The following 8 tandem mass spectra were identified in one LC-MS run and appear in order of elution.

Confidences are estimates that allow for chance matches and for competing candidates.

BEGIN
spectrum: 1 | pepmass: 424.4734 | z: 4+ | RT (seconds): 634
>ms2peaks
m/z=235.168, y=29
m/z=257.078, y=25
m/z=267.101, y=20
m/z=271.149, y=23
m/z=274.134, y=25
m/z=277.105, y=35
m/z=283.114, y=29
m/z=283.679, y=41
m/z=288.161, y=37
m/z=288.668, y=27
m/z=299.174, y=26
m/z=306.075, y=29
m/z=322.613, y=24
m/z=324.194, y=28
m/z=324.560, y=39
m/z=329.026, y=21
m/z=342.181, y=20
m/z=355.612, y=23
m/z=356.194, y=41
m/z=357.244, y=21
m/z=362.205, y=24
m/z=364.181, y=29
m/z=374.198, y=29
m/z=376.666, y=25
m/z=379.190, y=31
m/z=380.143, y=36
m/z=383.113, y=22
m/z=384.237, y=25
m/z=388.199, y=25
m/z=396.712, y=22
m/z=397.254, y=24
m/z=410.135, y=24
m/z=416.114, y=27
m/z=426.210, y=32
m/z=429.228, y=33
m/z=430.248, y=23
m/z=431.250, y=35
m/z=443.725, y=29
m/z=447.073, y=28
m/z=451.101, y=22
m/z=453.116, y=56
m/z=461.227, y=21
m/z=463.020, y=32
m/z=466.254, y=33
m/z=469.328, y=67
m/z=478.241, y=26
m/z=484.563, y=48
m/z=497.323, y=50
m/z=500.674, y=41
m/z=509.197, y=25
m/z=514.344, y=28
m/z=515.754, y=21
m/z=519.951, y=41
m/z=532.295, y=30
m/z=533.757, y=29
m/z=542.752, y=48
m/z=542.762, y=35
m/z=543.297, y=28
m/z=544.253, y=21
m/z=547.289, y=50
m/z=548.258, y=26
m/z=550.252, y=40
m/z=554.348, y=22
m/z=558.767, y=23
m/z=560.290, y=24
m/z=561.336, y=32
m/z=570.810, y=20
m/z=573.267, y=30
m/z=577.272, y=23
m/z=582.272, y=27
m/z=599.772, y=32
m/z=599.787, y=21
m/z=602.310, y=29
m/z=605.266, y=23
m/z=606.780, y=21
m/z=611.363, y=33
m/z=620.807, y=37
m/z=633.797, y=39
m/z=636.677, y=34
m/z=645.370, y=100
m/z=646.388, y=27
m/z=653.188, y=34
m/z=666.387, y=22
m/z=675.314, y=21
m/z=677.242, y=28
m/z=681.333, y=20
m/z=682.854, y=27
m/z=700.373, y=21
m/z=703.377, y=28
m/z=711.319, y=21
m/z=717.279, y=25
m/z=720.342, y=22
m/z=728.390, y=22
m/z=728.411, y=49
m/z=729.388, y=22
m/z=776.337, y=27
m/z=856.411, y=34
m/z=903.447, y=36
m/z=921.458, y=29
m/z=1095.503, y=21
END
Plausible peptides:
  GGRLINYEM(ox)SKRPSA: high
Explained intensity: 23%
From protein: Mitochondrial pyruvate carrier 1 (Mpc1, P63030)
Species: Mus musculus
Stretches of unproven order: G1-R3, S10-K11, P13-A15
Fragment annotation:
mz,ion
645.370,y6
469.328,a5
497.323,b5
728.411,y7-CH4SO
903.447,y8-H2O
542.762,y9++
429.228,y8-CH4SO++
611.363,b6
443.725,b8-NH3++
921.458,y8
533.757,y9-H2O++
274.134,y3
384.237,b4
388.199,y7-NH3++
430.248,y4
271.149,b3
396.712,y7++
599.787,y10++
461.227,y8++

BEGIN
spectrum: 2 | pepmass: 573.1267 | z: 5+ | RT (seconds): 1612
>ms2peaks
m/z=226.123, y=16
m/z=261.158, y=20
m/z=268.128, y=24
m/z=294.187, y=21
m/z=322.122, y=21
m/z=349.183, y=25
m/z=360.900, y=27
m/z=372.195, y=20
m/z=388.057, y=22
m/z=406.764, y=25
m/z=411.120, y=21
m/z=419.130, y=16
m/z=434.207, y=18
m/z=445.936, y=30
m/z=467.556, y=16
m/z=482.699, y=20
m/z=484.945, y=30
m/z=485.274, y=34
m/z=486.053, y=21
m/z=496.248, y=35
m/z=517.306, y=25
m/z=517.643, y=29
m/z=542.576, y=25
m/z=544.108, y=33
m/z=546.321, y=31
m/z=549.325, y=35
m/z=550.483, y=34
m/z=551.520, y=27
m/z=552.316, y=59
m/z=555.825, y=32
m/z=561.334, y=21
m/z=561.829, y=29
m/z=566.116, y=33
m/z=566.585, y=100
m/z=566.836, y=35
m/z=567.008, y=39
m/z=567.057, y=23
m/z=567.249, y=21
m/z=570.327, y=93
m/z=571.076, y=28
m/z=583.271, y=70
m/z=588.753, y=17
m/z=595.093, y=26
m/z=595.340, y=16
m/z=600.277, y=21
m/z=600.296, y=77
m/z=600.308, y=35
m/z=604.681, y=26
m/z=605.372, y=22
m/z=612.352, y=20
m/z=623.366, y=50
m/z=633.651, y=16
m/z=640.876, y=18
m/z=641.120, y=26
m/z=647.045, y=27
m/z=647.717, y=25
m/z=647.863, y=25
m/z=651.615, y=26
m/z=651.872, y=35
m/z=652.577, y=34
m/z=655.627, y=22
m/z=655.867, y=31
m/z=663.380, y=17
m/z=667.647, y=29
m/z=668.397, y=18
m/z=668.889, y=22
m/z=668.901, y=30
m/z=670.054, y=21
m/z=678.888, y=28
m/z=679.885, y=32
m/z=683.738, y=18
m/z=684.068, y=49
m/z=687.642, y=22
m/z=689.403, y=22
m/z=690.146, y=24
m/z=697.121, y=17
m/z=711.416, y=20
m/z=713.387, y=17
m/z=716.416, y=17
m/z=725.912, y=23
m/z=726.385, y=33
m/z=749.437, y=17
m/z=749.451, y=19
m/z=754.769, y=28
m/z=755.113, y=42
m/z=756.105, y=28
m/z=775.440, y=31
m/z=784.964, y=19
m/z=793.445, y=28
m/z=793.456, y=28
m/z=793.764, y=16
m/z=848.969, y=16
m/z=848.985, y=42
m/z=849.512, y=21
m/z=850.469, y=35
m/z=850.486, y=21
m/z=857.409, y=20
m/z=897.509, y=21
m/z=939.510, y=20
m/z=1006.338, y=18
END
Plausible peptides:
  NKELDPVQKLFVDKIREYKSKRQ: fairly high
Explained intensity: 20%
From protein: ATP synthase peripheral stalk subunit F6, mitochondrial (Atp5pf, P97450)
Species: Mus musculus
Stretches of unproven order: N1-E3, Q8-L10, I15-Q23
Fragment annotation:
mz,ion
600.296,b5
583.271,b5-NH3
552.316,b14+++
848.985,y13++
485.274,b4
775.440,y12++
445.936,y10+++
517.643,y12+++ 13C
754.769,y18+++
349.183,b6++
647.863,b11-H2O++
517.306,y12+++
725.912,y11++
689.403,y16+++
372.195,b3
668.397,y10++
595.340,y9-H2O++

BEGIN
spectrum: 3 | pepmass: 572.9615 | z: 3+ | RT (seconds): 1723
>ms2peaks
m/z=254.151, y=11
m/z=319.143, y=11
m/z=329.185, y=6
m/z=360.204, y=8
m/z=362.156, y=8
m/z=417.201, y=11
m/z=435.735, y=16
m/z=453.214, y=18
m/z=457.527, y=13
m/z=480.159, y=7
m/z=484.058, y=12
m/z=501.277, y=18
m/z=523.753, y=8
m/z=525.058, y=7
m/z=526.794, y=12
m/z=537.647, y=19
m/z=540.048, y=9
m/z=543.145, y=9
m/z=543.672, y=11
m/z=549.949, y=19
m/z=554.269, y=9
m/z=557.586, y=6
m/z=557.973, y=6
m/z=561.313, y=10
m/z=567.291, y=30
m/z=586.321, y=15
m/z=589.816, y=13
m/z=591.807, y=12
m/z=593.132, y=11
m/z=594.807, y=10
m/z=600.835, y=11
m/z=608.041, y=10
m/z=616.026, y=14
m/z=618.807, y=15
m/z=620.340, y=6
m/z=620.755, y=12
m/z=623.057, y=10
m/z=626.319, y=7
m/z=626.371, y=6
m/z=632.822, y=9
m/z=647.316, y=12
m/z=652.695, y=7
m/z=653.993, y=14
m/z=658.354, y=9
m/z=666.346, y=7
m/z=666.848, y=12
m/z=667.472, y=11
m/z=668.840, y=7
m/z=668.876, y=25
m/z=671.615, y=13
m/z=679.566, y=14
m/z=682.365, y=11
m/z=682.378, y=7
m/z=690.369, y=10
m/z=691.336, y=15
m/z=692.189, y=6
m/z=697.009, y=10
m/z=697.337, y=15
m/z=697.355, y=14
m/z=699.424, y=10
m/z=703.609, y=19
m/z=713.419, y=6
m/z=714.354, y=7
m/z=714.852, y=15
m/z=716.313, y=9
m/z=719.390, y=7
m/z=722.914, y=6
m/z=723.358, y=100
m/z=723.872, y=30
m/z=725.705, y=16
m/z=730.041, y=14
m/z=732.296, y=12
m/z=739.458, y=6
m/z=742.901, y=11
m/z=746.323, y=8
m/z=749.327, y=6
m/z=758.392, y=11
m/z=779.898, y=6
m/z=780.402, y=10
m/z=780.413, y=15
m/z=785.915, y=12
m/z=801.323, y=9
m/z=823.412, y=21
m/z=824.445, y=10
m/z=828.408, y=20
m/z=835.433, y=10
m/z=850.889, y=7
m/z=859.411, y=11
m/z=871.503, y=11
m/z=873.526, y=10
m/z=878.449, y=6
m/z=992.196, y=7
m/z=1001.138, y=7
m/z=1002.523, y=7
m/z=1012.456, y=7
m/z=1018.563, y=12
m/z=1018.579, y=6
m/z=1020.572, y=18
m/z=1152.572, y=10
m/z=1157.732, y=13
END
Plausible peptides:
  ASLDMFNQKTKASLY: fairly high
Explained intensity: 20%
From protein: Hydroxymethylglutaryl-CoA synthase, mitochondrial (Hmgcs2, P54869)
Species: Mus musculus
Stretches of unproven order: D4-F6, N7-K9, T10-K11, A12-Y15
Fragment annotation:
mz,ion
723.358,y12++
567.291,parent-NH3+++
823.412,y14++
714.852,y12-NH3++
526.794,y9++
591.807,y10-NH3++
254.151,b3-H2O
780.402,y13++ 13C
632.822,b11++
714.354,y12-H2O++
682.378,y6
779.898,y13++

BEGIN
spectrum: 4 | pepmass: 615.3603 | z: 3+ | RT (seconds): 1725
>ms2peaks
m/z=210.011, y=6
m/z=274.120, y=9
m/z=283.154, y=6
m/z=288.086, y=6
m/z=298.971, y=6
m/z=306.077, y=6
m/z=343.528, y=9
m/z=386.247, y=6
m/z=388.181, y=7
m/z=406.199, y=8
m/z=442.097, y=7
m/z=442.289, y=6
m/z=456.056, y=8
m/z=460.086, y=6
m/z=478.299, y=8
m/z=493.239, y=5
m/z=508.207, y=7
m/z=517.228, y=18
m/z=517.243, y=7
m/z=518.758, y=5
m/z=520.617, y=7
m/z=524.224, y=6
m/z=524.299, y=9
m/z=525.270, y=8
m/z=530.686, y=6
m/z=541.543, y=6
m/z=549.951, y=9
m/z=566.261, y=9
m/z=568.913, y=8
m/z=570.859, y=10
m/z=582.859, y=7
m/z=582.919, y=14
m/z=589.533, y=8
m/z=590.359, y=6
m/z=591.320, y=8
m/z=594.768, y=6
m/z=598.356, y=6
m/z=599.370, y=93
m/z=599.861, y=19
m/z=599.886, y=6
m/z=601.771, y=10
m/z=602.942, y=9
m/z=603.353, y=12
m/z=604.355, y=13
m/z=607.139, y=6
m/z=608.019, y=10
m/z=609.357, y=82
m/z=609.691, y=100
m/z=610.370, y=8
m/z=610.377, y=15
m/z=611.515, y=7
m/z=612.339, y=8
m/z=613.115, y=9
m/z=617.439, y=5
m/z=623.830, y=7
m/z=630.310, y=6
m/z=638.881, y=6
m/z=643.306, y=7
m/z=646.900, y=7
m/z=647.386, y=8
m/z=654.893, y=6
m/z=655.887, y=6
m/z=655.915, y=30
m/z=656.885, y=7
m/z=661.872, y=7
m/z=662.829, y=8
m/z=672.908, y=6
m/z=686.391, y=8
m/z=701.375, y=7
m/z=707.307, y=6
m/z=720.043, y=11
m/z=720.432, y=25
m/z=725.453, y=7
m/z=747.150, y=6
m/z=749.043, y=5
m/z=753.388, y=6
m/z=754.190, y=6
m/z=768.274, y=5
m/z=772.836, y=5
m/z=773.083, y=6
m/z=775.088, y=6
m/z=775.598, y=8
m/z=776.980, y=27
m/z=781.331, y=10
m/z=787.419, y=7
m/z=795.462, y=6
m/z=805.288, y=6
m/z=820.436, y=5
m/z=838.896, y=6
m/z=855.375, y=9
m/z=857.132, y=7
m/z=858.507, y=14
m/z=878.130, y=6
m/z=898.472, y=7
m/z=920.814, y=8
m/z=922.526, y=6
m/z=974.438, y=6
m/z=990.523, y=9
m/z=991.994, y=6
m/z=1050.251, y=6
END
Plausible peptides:
  QYLEIGLEPRTGVKLK: fairly high
Explained intensity: 41%
From protein: Carboxylesterase 3A (Ces3a, Q63880)
Species: Mus musculus
Stretches of unproven order: L7-K16
Fragment annotation:
mz,ion
609.691,parent-H2O+++ 13C
599.370,y11++
609.357,parent-H2O+++
655.915,y12++
776.980,y14++
720.432,y13++
517.228,b4-NH3
858.507,y15++
570.859,y10++
274.120,b2-H2O
591.320,b10-H2O++
406.199,internal YLE
630.310,b5-NH3
590.359,y11-H2O++

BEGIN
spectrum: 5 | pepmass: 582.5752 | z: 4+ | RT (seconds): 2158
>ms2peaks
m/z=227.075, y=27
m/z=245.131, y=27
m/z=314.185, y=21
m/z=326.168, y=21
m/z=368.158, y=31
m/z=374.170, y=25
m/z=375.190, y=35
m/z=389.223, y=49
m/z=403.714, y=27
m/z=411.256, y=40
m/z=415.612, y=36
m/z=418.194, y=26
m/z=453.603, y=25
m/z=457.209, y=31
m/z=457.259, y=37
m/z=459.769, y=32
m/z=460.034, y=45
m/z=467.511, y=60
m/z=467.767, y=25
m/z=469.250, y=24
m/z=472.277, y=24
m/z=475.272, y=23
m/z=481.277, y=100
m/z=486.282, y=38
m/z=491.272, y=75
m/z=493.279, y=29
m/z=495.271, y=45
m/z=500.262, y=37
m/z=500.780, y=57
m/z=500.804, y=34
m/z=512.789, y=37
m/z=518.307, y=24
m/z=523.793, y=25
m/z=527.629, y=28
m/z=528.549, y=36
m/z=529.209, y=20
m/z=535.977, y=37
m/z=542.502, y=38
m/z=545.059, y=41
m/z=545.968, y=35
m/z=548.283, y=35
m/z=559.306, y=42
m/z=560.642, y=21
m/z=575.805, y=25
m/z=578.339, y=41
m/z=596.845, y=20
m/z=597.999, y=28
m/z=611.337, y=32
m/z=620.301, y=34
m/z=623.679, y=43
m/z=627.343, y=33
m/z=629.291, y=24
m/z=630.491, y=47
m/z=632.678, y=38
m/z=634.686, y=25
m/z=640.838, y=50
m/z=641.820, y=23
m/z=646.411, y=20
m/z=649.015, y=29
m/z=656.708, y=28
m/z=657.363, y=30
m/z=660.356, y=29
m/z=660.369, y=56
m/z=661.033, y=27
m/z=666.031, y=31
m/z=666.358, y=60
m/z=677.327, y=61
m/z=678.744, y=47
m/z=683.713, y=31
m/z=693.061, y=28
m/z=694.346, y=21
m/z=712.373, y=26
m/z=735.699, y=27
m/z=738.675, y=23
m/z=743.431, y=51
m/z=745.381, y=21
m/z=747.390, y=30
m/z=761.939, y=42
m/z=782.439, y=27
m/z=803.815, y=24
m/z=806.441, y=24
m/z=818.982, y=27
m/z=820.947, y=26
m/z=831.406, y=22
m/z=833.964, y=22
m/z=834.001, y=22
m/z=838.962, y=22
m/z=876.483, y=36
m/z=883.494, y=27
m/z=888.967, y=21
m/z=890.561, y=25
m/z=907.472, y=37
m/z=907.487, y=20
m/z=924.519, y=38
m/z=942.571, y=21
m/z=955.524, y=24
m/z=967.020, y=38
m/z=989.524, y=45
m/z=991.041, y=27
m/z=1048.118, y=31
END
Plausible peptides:
  GKNDYVKALPGHLKPFETLLS: fairly high
Explained intensity: 11%
Stretches of unproven order: G1-V6, A8-L9, P10-H12, P15-F16, E17-T18, L19-S21
Fragment annotation:
mz,ion
677.327,b6
640.838,b12++
989.524,b9
495.271,b9++
761.939,y14++
666.031,b18+++
883.494,b16++
467.767,y8++
806.441,y7

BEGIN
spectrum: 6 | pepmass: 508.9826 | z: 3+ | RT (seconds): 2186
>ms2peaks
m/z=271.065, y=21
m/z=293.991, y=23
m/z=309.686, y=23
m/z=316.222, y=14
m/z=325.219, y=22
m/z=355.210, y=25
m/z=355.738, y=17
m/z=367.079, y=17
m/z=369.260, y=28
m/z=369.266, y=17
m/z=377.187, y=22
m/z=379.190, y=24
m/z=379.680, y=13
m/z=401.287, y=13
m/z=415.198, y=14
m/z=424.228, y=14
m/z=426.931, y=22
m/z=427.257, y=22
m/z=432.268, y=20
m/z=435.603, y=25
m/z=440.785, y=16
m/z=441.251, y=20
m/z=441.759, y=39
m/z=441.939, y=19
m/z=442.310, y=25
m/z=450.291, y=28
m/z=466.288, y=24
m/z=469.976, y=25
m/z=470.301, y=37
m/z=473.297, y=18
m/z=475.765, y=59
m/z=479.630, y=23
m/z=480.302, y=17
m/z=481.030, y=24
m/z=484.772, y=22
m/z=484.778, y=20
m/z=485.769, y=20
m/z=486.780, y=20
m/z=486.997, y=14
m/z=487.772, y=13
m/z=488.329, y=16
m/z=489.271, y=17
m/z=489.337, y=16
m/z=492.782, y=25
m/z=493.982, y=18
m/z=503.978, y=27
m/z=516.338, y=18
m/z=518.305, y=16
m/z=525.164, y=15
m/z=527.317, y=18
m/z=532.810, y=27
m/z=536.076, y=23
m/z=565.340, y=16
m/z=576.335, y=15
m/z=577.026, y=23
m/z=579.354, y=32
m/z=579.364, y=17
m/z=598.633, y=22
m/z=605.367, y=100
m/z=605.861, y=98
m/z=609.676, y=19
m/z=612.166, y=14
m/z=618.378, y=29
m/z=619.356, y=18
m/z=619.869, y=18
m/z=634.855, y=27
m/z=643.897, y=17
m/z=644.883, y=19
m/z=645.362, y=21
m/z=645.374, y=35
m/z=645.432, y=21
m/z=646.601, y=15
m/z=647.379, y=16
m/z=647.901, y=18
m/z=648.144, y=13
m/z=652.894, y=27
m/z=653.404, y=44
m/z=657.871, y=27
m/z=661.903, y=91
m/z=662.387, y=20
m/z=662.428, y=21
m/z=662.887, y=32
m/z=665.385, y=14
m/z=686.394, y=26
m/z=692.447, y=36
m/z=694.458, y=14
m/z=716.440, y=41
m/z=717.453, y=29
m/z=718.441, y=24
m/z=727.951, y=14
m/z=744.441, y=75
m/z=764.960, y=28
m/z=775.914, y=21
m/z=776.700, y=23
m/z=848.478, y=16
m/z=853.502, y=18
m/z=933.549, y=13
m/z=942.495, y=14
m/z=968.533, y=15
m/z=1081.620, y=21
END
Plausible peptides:
  RVLFEVHSLKLLA: high
Explained intensity: 25%
From protein: Nuclear receptor-binding protein 2 (Nrbp2, Q91V36)
Species: Mus musculus
Stretches of unproven order: R1-L3
Fragment annotation:
mz,ion
605.367,b10++
661.903,b11++
744.441,b6
475.765,b8-H2O++
645.374,b5
369.260,b3
652.894,b11-H2O++
718.441,b12++
484.772,b8++
1081.620,b9
432.268,y8-NH3++
441.251,b7++
516.338,b4
489.271,internal VLFE
440.785,y8++
968.533,b8
316.222,y3

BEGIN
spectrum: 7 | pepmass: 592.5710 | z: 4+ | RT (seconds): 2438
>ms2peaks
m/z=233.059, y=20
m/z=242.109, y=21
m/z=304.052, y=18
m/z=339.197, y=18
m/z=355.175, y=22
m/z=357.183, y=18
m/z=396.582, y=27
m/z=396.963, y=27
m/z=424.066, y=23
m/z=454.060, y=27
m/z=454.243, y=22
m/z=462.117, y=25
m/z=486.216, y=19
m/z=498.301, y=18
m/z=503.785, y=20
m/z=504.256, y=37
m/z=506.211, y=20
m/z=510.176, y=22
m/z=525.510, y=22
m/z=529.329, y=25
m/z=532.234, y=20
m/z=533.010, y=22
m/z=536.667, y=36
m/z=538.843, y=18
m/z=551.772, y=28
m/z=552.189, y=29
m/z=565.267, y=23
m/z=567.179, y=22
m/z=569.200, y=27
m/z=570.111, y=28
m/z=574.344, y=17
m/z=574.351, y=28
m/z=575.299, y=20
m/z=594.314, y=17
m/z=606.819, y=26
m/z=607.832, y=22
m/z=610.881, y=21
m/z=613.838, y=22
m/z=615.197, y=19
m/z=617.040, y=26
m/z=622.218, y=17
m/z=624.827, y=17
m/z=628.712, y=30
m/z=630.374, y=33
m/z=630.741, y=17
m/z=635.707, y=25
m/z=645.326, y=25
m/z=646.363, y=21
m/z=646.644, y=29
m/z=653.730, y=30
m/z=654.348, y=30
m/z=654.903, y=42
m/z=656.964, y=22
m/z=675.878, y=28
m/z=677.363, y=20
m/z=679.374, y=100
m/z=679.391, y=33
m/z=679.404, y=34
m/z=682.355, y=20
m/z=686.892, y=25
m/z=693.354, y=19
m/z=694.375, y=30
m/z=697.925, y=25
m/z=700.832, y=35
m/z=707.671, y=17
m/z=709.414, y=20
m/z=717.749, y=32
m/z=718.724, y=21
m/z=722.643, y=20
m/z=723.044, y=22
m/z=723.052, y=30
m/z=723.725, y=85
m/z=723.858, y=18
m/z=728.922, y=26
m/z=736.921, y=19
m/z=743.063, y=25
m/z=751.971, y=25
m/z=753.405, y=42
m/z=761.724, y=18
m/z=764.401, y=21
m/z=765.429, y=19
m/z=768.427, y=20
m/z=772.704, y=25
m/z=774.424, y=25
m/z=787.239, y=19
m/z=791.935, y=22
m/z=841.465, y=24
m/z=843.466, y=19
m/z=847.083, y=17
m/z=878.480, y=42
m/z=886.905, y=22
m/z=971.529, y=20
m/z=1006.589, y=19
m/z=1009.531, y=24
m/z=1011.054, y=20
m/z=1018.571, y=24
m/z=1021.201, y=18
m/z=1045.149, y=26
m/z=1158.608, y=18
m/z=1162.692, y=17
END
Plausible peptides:
  TVMPAWVIDKYGKNEVLRFT: fairly high
Explained intensity: 12%
From protein: NAD(P)H oxidoreductase RTN4IP1, mitochondrial (Rtn4ip1, Q924D0)
Species: Mus musculus
Stretches of unproven order: T1-V2, P4-W6, I8-K10, Y11-G12, N14-T20
Fragment annotation:
mz,ion
679.374,y17+++
878.480,y7
723.052,y18+++
841.465,y14++
1018.571,y17++
1009.531,y17-H2O++
613.838,y10++
791.935,y13++
503.785,y8++

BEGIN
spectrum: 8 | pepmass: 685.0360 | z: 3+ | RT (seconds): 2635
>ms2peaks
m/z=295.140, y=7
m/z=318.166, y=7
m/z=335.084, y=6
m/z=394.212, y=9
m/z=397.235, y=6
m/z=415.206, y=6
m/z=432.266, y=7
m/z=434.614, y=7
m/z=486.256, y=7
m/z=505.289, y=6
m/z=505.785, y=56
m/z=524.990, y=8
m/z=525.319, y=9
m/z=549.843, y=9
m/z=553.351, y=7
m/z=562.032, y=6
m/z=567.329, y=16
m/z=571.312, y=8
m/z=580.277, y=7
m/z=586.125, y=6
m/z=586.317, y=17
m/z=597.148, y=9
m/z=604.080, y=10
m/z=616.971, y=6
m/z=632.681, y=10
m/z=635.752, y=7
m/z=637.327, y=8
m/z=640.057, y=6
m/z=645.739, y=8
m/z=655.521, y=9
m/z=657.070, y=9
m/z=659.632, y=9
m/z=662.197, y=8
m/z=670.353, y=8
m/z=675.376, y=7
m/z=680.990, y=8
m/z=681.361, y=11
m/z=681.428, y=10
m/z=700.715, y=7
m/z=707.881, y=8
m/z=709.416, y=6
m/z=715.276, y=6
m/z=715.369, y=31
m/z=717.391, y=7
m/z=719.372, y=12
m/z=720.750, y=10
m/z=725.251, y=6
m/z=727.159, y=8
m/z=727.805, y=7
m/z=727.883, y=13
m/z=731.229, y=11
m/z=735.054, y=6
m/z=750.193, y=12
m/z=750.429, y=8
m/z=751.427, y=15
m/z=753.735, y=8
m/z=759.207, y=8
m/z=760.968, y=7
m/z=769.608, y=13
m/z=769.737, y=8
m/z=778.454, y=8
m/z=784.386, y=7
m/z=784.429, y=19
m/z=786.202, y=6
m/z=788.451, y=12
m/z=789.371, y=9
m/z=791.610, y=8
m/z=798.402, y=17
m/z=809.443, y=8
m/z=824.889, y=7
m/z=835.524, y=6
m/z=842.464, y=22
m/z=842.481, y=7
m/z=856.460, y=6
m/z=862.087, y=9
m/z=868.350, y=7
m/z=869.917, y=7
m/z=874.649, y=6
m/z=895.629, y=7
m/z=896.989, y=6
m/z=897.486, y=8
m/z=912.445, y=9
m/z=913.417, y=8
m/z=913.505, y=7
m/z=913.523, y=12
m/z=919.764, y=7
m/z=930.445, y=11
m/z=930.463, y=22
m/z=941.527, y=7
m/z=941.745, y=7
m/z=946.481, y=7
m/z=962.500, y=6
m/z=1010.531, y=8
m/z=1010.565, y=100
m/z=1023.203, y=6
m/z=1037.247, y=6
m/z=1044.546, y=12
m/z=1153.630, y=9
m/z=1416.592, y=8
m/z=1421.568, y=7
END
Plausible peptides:
  PFVELETNLPASRIPAGLE: high
Explained intensity: 34%
From protein: D-dopachrome decarboxylase (Ddt, O35215)
Species: Mus musculus
Stretches of unproven order: P1-L5, T7-N8, S12-R13, P15-A16, L18-E19
Fragment annotation:
mz,ion
1010.565,y10
505.785,y10++
715.369,b6
930.463,b8
784.429,b14++
798.402,b7-H2O
586.317,b5
727.883,b13++
719.372,b13-NH3++
912.445,b8-H2O
897.486,b17++ 13C
913.417,b8-NH3
318.166,y3
913.505,y9
842.481,y8
486.256,y5
896.989,b17++

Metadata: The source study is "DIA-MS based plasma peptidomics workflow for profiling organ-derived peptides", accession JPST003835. The sample was sourced from Mus musculus. Conditions of this sample: material: liver; extract: endogenous peptide extract. The workflow contained no protease digestion step. Instrument of acquisition: timsTOF HT.